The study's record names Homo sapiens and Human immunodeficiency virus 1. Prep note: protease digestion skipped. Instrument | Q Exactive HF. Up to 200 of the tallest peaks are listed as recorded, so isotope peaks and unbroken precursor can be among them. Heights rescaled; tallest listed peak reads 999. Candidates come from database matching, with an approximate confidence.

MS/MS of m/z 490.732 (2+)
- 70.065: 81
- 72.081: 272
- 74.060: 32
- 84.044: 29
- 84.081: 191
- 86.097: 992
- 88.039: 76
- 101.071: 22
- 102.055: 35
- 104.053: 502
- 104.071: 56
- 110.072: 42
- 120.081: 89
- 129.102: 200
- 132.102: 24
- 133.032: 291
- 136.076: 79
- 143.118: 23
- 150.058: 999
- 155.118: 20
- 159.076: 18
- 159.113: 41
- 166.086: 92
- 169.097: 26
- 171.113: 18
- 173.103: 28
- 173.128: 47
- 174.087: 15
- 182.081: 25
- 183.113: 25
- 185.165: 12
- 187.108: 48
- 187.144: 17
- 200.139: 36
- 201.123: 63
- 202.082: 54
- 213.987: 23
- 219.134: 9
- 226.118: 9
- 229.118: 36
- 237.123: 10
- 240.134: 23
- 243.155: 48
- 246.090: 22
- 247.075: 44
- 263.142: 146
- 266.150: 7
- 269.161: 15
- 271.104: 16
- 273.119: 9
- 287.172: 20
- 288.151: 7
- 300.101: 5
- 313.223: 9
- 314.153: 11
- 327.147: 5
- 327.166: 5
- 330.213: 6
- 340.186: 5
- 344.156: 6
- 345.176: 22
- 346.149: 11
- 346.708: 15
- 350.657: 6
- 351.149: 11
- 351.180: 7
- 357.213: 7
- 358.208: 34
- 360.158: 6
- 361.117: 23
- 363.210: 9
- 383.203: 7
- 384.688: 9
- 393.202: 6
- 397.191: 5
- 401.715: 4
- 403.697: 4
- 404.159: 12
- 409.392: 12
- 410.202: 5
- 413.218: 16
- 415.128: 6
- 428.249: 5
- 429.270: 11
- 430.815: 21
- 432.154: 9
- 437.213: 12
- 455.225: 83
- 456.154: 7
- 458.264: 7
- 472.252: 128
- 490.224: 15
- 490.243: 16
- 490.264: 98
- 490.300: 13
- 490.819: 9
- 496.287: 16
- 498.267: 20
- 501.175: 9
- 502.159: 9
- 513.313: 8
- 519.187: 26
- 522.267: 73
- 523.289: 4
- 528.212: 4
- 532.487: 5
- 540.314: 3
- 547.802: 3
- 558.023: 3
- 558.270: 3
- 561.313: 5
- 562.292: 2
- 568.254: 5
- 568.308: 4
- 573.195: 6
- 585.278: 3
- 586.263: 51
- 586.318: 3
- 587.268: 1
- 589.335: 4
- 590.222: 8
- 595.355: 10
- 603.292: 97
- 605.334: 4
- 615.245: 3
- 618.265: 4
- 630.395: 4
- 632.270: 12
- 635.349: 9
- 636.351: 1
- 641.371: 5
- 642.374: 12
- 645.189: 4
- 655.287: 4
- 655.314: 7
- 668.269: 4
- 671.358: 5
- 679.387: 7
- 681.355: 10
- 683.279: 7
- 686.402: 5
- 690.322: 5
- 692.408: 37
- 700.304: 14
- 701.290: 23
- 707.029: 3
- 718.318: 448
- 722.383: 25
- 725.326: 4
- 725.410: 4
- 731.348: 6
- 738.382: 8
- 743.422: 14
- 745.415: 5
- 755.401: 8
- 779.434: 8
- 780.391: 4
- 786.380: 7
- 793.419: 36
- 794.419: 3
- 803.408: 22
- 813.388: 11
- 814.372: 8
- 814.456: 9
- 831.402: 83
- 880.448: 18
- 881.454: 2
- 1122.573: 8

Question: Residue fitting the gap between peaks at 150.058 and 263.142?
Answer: The step is 113.084; leucine or isoleucine (L/I) has residue mass 113.084 and matches it.

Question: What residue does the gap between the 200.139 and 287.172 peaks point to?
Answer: The distance between the peaks is 87.033, which fits the residue mass of serine (S), 87.032.

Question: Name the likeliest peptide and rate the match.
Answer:
1) KASANMDLM, probability 99%

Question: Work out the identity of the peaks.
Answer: 84.081 is imm. K-NH3 | 86.097 is imm. L/I | 88.039 is imm. D | 104.053 is imm. M | 150.058 is y1 | 159.076 is int. AS | 183.113 is b2-NH3 | 200.139 is b2 | 201.123 is int. DL-CO | 229.118 is int. DL | 246.090 is int. NM | 247.075 is int. MD | 263.142 is y2 | 269.161 is b3-H2O | 273.119 is int. SAN | 287.172 is b3 | 330.213 is a4 | 344.156 is int. ASAN | 350.657 is b7-H2O++ | 351.149 is b7-NH3++ | 358.208 is b4 | 360.158 is y3-H2O | 361.117 is int. NMD | 404.159 is int. SANM | 432.154 is int. ANMD | 455.225 is b5-NH3 | 472.252 is b5 | 585.278 is b6-H2O | 586.263 is b6-NH3 | 587.268 is b6-NH3 13C | 603.292 is b6 | 690.322 is a7 | 700.304 is b7-H2O | 701.290 is b7-NH3 | 718.318 is b7 | 803.408 is a8 | 813.388 is b8-H2O | 814.372 is b8-NH3 | 831.402 is b8
Looks chimeric with: NSSPVINHL, charge 2, m/z 490.76; its peaks: 132.102 is y1 | 202.082 is b2 | 383.203 is y3 | 496.287 is y4 | 595.355 is y5 | 692.408 is y6